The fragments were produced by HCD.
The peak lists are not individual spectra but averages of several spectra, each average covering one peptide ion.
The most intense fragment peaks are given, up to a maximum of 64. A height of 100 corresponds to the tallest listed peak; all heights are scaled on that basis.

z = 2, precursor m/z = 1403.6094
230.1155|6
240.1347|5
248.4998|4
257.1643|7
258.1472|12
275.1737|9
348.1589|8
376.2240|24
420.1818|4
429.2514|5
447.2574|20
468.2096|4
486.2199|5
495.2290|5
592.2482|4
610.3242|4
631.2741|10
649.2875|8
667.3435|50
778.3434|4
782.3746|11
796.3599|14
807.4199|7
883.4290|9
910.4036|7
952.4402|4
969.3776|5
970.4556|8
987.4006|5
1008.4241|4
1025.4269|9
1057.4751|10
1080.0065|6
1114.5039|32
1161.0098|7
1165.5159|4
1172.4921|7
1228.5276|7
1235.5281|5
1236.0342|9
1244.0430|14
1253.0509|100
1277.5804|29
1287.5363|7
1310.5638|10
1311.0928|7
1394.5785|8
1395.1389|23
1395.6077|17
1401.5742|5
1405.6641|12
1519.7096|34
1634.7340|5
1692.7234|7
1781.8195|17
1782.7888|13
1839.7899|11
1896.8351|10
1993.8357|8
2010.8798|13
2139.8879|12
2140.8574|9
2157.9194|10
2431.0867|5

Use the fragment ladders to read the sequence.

Since the precursor at m/z 1403.6094 has charge 2+, its neutral mass is 2805.204 Da.

The y ions, taken from the C-terminus, build up from water plus a proton (19.018):
y2 275.1737: +256.1559 = a gap, perhaps K + Q
y3 376.2240: +101.0503 = T
y4 447.2574: +71.0334 = A
y5 610.3242: +163.0668 = Y
y6 667.3435: +57.0193 = G
y7 782.3746: +115.0311 = D
y8 883.4290: +101.0544 = T
y9 970.4556: +87.0266 = S
y10 1057.4751: +87.0195 = S
y11 1114.5039: +57.0288 = G
y12 1277.5804: +163.0765 = Y
y13 1405.6641: +128.0837 = K
y14 1519.7096: +114.0455 = N
y15 1634.7340: +115.0244 = D
y16 1781.8195: +147.0855 = F
y17 1896.8351: +115.0156 = D
y18 2010.8798: +114.0447 = N
Final y -> MH+: 795.33 = a gap that this step does not resolve

b ions: N-terminus first, starting mass one proton (1.007):
b 486.2199: +485.2126 = a gap that this step does not resolve
b 649.2875: +163.0676 = Y
b 796.3599: +147.0724 = F
b 910.4036: +114.0437 = N
b 1025.4269: +115.0233 = D
b 1172.4921: +147.0652 = F
b 1287.5363: +115.0442 = D
b 1401.5742: +114.0379 = N
b 1692.7234: +291.1492 = a gap, perhaps K + Y
b 2139.8879: +447.1645 = a gap that this step does not resolve

Reading, N- to C-terminus: [485.2126]YFNDFDNKYGSSTDGYAT[256.1559] (unresolved stretches are given as masses).

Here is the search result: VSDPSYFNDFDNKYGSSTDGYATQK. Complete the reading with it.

485.2126 Da is VSDPS, whose residues add up to 485.212.
256.1559 Da is QK, whose residues add up to 256.154.
The peptide's calculated mass is 2805.204 Da.

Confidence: 0.99
Annotated peaks: {"230.1155": "TQ internal", "257.1643": "y2-H2O", "258.1472": "y2-NH3", "275.1737": "y2", "348.1589": "PSY internal", "376.2240": "y3", "429.2514": "y4-H2O", "447.2574": "y4", "468.2096": "b5-H2O", "486.2199": "b5", "495.2290": "PSYF internal", "610.3242": "y5", "631.2741": "b6-H2O", "649.2875": "b6", "667.3435": "y6", "778.3434": "b7-H2O", "782.3746": "y7", "796.3599": "b7", "883.4290": "y8", "910.4036": "b8", "952.4402": "y9-H2O", "970.4556": "y9", "1025.4269": "b9", "1057.4751": "y10", "1114.5039": "y11", "1161.0098": "y20++", "1172.4921": "b10", "1244.0430": "y22-H2O++", "1253.0509": "y22++", "1277.5804": "y12", "1287.5363": "b11", "1310.5638": "y23++", "1401.5742": "b12", "1405.6641": "y13", "1519.7096": "y14", "1634.7340": "y15", "1692.7234": "b14", "1781.8195": "y16", "1896.8351": "y17", "1993.8357": "y18-NH3", "2010.8798": "y18", "2139.8879": "b19", "2140.8574": "b19 iso1", "2157.9194": "y19"}